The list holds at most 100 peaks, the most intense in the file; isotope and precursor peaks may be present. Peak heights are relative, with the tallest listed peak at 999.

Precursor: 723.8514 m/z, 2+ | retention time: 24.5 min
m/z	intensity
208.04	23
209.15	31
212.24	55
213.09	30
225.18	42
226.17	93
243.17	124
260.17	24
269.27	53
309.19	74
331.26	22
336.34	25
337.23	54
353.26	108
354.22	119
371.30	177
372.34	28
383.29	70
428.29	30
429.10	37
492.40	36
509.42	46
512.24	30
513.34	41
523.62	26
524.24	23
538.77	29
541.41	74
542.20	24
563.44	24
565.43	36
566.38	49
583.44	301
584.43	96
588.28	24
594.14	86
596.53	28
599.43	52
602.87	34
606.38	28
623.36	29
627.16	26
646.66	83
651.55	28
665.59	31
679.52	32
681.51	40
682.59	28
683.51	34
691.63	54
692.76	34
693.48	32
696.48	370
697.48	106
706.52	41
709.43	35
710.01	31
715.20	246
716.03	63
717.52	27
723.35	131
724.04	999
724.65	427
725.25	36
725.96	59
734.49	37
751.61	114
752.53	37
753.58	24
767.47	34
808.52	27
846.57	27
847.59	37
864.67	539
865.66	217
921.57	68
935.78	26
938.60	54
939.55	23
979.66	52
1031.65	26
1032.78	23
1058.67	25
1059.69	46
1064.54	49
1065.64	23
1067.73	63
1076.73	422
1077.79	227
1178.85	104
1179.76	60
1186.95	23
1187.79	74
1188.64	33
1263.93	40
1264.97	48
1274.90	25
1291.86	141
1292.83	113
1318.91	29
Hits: {"KNQPDPAPSENLH": "99%"}
PTMs: none; Elemental formula: C61H95N19O22; Theoretical neutral mass: 1445.6899 Da; Bond coverage: 12 of 12; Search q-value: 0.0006; Measured neutral mass: 1445.688 Da; Stretches of unproven order: none
What each peak is: 226.17 (b2-NH3) | 243.17 (b2) | 269.27 (y2) | 353.26 (b3-H2O) | 354.22 (b3-NH3) | 371.30 (b3) | 372.34 (b3 isotope) | 383.29 (y3) | 565.43 (b5-H2O) | 566.38 (b5-NH3) | 583.44 (b5) | 584.43 (b5 isotope) | 594.14 (y11-H2O++) | 599.43 (y5) | 646.66 (b12++) | 679.52 (y6-NH3) | 696.48 (y6) | 697.48 (y6 isotope) | 715.20 (p-H2O++) | 734.49 (b7-NH3) | 751.61 (b7) | 752.53 (b7 isotope) | 767.47 (y7) | 846.57 (y8-H2O) | 847.59 (y8-NH3) | 864.67 (y8) | 865.66 (y8 isotope) | 935.78 (b9) | 979.66 (y9) | 1058.67 (y10-H2O) | 1059.69 (y10-NH3) | 1064.54 (b10) | 1065.64 (b10 isotope) | 1076.73 (y10) | 1077.79 (y10 isotope) | 1178.85 (b11) | 1179.76 (b11 isotope) | 1187.79 (y11-NH3) | 1188.64 (y11-NH3 isotope) | 1274.90 (b12-NH3) | 1291.86 (b12) | 1292.83 (b12 isotope) | 1318.91 (y12)

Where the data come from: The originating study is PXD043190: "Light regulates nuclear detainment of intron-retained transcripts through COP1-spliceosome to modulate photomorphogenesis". Organism(s): Arabidopsis thaliana. Sample details: genotype: DCS4 overexpression (Flag tag); treatment: immunoprecipitation bait DCS4 (Flag tag). The protein sample was treated with trypsin for digestion. Run on Orbitrap Fusion, fragmented with HCD. MS2 resolution: low (0.5 m/z tolerance).